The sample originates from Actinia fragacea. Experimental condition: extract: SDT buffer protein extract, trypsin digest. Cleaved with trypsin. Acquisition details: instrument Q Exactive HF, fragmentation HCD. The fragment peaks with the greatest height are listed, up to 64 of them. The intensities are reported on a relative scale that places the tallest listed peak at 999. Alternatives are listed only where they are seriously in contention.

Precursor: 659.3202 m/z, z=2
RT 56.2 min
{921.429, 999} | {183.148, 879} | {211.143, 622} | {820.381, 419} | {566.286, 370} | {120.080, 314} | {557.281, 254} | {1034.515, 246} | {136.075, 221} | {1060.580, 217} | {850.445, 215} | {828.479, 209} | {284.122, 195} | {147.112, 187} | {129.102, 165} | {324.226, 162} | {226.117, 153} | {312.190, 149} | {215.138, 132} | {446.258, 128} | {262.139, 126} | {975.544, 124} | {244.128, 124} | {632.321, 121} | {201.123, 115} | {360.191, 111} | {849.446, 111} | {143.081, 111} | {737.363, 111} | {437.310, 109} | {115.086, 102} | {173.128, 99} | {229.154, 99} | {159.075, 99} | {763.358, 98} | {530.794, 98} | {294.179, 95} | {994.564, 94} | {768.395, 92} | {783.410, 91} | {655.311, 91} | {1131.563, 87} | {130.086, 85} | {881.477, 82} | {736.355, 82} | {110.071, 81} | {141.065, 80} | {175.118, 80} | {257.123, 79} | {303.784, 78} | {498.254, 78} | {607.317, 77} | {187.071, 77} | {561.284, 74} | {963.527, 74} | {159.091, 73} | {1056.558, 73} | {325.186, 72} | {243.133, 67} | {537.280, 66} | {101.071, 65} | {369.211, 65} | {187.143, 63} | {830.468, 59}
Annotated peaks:
ion	m/z
y1 +K	147.112
y2 +D	262.139
y4 +AL	446.258
y5 +D	561.284
y6 +A	632.321
y7 +M	763.358
y8 +G	820.381
y9 +T	921.429
y10 +L	1034.515
y11 +P	1131.563
y11++	566.286
b2 +AD	187.071
b3 +P	284.122
b5 +LT	498.254
y1-H2O	129.102
y1-NH3	130.086
y2-H2O	244.128
y11-H2O++	557.281
a2	159.075
int. PLT-H2O	294.179
int. PLT	312.190
int. PLTG	369.211
Best match: ADPLTGMADALDK
Estimated probability: 99%
Precursor mass error: -1.8 ppm; Bond coverage: 10 of 12; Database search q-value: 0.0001; Observed mass: 1316.626 Da; Stretches of unproven order: A1-D2, A10-L11